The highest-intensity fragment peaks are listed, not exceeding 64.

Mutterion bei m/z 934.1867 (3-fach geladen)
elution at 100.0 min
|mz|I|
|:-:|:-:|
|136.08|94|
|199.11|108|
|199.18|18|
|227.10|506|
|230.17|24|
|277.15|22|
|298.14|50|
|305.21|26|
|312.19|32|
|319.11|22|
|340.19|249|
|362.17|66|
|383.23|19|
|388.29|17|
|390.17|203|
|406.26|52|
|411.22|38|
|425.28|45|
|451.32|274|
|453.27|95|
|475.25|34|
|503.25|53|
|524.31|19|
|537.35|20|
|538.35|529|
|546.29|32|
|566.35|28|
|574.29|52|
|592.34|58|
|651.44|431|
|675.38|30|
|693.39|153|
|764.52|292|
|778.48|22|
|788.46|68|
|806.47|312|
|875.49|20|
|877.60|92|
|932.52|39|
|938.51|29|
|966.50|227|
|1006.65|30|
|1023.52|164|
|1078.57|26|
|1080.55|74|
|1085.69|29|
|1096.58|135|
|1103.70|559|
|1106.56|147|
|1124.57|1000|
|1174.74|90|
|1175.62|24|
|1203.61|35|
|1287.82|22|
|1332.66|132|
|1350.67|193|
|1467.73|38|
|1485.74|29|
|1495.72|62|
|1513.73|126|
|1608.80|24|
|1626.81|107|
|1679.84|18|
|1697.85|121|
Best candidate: [TMTpro]-TWTLC[Carbamidomethyl]GTPEYLAPEIILSK[TMTpro]
Estimated confidence: 99%
Modified residues: a TMTpro tag on the N-terminus, carbamidomethylation on C5 and a TMTpro tag on K19 | Formula: C117[13C]14H208N24[15N]4O36S | Theoretical neutral mass: 2799.5378 Da | Error: +0.2 ppm | Share of listed intensity explained: 93% | Observed mass: 2799.538 Da | Order not shown by the fragments: P8-E9
Assignments:
imm. Y 136.08
TP internal 199.11
PE internal 227.10
YL internal 277.15
APE internal 298.14
tag ion 305.21
C[Carbamidomethyl]GT internal 319.11
PEI internal 340.19
PEY internal 390.17
b1 406.26
LAPE internal 411.22
y1 451.32
PEII internal 453.27
PEYL internal 503.25
y2 538.35
PEIIL internal 566.35
PEYLA internal 574.29
b2 592.34
y3 651.44
b3-H2O 675.38
b3 693.39
y4 764.52
a4 778.48
b4-H2O 788.46
b4 806.47
y5 877.60
a5 938.51
b5 966.50
y6 1006.65
b6 1023.52
y7-H2O 1085.69
a7 1096.58
y7 1103.70
b7-H2O 1106.56
b7 1124.57
y8 1174.74
b8-H2O 1203.61
y9 1287.82
b9-H2O 1332.66
b9 1350.67
a10 1485.74
b10-H2O 1495.72
b10 1513.73
b11-H2O 1608.80
b11 1626.81
b12-H2O 1679.84
b12 1697.85

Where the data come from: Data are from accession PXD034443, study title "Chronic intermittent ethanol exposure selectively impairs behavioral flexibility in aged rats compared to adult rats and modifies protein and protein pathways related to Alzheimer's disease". The sample comes from Rattus norvegicus. The peptides come from proteins digested with trypsin. Mass spectrometer: Q Exactive HF.